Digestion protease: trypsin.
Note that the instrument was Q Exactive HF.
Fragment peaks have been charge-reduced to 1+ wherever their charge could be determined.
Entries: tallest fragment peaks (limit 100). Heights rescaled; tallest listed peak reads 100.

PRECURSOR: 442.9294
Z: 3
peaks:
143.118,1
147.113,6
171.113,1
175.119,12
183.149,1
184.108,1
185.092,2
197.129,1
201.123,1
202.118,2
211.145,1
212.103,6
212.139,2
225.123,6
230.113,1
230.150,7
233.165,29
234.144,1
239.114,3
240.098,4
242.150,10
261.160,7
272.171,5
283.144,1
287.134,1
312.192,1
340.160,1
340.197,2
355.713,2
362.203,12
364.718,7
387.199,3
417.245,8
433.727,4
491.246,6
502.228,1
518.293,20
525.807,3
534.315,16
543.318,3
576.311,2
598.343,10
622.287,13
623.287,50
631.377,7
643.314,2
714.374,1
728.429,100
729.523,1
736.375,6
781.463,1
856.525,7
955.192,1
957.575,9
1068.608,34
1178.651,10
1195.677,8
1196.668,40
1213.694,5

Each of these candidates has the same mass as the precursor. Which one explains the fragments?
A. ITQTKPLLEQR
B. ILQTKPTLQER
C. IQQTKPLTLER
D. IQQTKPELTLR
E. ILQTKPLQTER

Best fit: C
b and y ions with a match: 2 for A, 2 for B, 11 for C, 9 for D and 2 for E.

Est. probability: 0.99
Fragment annotation: y1 175.119, y3 417.245, y4 518.293, y5 631.377, y6 728.429, y6 2+ 364.718, y7 856.525, y8 957.575, y9 2+ 543.318, y10 1213.694, b2 242.150, y2-NH3 287.134, y6-H2O 2+ 355.713, y9-NH3 1068.608, y9-H2O 2+ 534.315, y10-H2O 1195.677, y10-NH3 1196.668, y10-H2O 2+ 598.343, b2-NH3 225.123, int PL-CO 183.149, int QT-CO 202.118, int PL 211.145, int QT-H2O 212.103, int TK-H2O 212.139, int QT 230.113, int TK 230.150, int PLT 312.192